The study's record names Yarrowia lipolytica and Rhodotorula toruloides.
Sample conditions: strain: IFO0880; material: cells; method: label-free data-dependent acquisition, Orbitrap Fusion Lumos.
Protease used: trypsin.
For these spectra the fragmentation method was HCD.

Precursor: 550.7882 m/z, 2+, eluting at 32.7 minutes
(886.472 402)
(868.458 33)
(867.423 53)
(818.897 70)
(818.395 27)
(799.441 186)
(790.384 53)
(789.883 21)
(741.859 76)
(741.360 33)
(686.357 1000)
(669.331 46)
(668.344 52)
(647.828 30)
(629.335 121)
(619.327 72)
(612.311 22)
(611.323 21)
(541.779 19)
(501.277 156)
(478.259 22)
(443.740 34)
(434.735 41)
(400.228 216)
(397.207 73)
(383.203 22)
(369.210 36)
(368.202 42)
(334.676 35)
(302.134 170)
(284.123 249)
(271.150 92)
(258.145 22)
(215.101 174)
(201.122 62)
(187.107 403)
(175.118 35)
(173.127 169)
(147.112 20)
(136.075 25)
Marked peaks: y1 175.118, y4 400.228, y5 501.277, y6 629.335, y7 686.357, y8 799.441, y9 886.472, y9++ 443.740, b2 215.101, b3 302.134, y4-NH3 383.203, y6-H2O 611.323, y6-NH3 612.311, y7-H2O 668.344, y7-NH3 669.331, y7-H2O++ 334.676, y9-H2O 868.458, y9-H2O++ 434.735, b3-H2O 284.123, b4-H2O 397.207, a2 187.107, precursor-H2O++ 541.779, internal SI-CO 173.127, internal SI 201.122, internal SIG 258.145
Assignment: DVSIGQTPAGR (very high)
PTMs: none; Formula: C45H77N15O17; Calculated mass: 1099.5622 Da; Mass error: -0.3 ppm; Observed mass: 1099.562 Da; Peptide ends: one end was not made by the enzyme